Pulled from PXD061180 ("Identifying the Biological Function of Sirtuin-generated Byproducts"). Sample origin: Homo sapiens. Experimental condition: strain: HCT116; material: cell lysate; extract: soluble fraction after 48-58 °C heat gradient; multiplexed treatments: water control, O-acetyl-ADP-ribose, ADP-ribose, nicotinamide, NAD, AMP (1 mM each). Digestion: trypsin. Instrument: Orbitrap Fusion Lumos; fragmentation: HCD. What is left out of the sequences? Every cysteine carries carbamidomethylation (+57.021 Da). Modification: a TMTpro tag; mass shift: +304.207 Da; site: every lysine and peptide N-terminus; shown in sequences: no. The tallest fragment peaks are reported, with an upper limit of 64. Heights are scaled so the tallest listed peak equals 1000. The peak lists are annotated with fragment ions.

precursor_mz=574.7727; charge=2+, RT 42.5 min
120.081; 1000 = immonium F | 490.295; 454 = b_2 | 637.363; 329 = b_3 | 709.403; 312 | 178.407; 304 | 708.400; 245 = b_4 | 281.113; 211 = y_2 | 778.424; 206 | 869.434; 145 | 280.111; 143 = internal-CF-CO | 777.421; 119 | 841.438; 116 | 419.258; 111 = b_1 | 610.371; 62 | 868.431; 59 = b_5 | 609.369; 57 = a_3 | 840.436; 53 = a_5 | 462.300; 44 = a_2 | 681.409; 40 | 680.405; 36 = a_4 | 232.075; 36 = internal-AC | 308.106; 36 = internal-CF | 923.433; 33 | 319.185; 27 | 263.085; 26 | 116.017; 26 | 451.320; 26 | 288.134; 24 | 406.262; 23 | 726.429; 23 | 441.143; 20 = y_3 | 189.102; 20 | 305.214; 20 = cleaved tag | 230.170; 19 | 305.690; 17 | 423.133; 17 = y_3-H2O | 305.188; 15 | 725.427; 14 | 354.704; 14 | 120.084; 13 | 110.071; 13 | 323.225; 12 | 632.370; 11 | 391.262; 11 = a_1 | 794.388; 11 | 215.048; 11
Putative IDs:
  NAFACFD: 95%
Molecular formula: C45[13C]7H74N10[15N]2O15S | Intensity explained: 63% | Bond coverage: 5 of 6 | Measured neutral mass: 1147.531 Da | Cleavage: one end was not made by the enzyme